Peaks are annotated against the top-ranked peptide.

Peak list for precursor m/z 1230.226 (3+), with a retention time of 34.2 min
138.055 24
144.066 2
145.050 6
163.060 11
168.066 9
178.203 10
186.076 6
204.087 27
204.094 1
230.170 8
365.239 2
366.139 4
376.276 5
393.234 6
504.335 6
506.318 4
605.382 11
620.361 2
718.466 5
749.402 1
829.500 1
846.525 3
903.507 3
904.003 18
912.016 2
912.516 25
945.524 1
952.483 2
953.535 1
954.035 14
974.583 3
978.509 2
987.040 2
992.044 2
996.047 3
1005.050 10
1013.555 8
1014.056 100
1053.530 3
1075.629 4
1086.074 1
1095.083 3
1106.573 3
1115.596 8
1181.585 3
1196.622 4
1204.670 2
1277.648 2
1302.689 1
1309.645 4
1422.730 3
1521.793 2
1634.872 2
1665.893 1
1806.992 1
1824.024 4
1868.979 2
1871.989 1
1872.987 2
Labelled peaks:
- oxonium HexNAc fragment, 138.055
- oxonium HexNAc fragment, 144.066
- oxonium HexNAc-2H2O, 168.066
- oxonium HexNAc-H2O, 186.076
- oxonium HexNAc, 204.087
- intact tag, 230.170
- a1, 365.239
- oxonium HexHexNAc, 366.139
- y1, 376.276
- b1, 393.234
- y2, 504.335
- b2, 506.318
- y3, 605.382
- b3, 620.361
- y4, 718.466
- b4, 749.402
- y5-NH3, 829.500
- y5, 846.525
- Y0(2+), 912.516
- y6, 974.583
- b6, 978.509
- Y1(2+), 1014.056
- y7, 1075.629
- b7, 1106.573
- Y2(2+), 1115.596
- Y3(2+), 1196.622
- y8, 1204.670
- Y4(2+), 1277.648
- b9-H2O, 1302.689
- Y0, 1824.024
Proposed sequence: [TMT6plex]-YLN[Glycan:HexNAc2Hex9]ETQQLTQK[TMT6plex]
Confidence: 0.90
Modified residues: a TMT 6/10/11-plex tag on the N-terminus, an N-glycan of composition HexNAc2Hex9 on N3 and a TMT 6/10/11-plex tag on K11
Molecular formula: C145[13C]8H252N20[15N]2O80
From protein: Murinoglobulin-1 (Mug1, P28665)
Order not fixed by the main ion series: none

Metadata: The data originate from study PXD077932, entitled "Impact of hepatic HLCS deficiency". Taxonomy: Mus musculus. The sample: run type: fraction series; material: liver; genotype: Hlcs floxed; time: 24 h fasted; tmt mix: eGFP-injected control and iCre-injected Hlcs liver knockout; fraction: 2. Protease for the digest: trypsin. Precursors were fragmented using HCD; instrument: Orbitrap Fusion Lumos.